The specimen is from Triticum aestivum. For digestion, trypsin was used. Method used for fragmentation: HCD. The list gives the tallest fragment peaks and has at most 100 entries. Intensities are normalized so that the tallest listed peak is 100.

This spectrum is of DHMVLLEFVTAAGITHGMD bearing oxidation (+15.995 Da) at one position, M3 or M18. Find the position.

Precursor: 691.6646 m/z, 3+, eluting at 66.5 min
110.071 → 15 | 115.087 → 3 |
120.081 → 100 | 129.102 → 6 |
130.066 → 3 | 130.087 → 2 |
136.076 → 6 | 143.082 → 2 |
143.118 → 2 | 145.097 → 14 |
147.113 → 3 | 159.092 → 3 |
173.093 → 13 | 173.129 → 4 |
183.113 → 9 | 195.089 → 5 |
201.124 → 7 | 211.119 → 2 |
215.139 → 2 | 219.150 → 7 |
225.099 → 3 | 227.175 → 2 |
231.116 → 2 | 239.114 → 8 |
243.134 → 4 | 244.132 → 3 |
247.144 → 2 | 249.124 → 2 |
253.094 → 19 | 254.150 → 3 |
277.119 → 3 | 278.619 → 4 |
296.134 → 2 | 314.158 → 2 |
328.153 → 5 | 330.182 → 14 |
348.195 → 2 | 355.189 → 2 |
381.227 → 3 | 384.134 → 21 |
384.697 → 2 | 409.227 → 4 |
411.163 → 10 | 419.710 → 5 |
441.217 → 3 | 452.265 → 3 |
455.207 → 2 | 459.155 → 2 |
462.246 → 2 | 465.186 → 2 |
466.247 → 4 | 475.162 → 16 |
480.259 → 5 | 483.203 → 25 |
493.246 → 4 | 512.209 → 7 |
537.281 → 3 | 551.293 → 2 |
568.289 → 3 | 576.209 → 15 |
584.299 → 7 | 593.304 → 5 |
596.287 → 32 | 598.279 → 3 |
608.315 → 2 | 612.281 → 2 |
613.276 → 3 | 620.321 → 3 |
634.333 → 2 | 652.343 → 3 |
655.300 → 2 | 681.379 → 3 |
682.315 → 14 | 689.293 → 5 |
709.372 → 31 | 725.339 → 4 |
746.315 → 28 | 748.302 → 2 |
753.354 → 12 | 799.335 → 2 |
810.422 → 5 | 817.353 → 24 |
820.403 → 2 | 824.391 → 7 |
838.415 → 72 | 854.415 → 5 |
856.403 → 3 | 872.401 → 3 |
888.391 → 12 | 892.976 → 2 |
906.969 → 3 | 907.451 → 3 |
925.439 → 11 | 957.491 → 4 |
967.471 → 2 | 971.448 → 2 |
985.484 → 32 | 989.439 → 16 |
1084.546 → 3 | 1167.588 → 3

Ion evidence (b(5) at 596.287, b(7) at 838.415 and b(8) at 985.484) fits M18, not M3. With the modification at M18, the peptide reads DHMVLLEFVTAAGITHGM(ox)D.

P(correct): 95%
Fragment matches: {"110.071": "imm. H", "115.087": "internal-AA-28", "120.081": "imm. F", "143.082": "internal-AA", "145.097": "internal-TA-28", "173.093": "internal-TA", "173.129": "internal-VT-28", "183.113": "internal-VT-18", "195.089": "internal-HG", "201.124": "internal-VT", "211.119": "internal-TH-28", "215.139": "internal-IT", "219.150": "internal-FV-28", "225.099": "a(2)", "227.175": "internal-LL", "231.116": "internal-MV", "239.114": "internal-TH", "243.134": "internal-LE", "247.144": "internal-FV", "249.124": "internal-EF-28", "253.094": "b(2)", "277.119": "internal-EF", "296.134": "internal-THG", "330.182": "internal-FVT-18", "348.195": "internal-FVT", "355.189": "b(6)(2+)", "384.134": "b(3)", "411.163": "y(4)-64", "419.710": "b(7)(2+)", "455.207": "a(4)", "475.162": "y(4)", "483.203": "b(4)", "493.246": "b(8)(2+)", "512.209": "y(5)-64", "568.289": "a(5)", "576.209": "y(5)", "584.299": "b(10)-18(2+)", "593.304": "b(10)(2+)", "596.287": "b(5)", "681.379": "a(6)", "682.315": "y(7)-64", "689.293": "y(6)", "709.372": "b(6)", "746.315": "y(7)", "753.354": "y(8)-64", "799.335": "y(8)-18", "810.422": "a(7)", "817.353": "y(8)", "820.403": "b(7)-18", "824.391": "y(9)-64", "838.415": "b(7)", "888.391": "y(9)", "925.439": "y(10)-64", "957.491": "a(8)", "967.471": "b(8)-18", "985.484": "b(8)", "989.439": "y(10)", "1084.546": "b(9)", "1167.588": "b(10)-18"}